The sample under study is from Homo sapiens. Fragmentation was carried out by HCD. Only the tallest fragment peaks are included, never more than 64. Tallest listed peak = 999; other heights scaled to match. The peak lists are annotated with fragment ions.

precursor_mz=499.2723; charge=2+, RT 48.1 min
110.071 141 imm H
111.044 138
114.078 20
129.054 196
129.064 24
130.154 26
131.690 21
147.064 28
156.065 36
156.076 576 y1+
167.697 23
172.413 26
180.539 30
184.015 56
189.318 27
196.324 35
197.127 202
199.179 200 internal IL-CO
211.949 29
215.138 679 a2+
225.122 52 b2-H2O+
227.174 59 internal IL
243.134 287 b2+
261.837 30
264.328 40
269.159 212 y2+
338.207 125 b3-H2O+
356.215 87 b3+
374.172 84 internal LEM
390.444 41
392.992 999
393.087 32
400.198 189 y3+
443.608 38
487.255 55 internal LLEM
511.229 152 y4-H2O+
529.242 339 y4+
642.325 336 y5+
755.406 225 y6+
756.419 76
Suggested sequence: EILLEMIH
How sure: confident, 99%
Mods: none | Molecular formula: C45H76N10O13S | Calculated monoisotopic mass: 996.5314 Da | Share of listed intensity explained: 64% | Organism: Homo sapiens | Neutral mass: 996.530 Da | Stretches of unproven order: E1-I2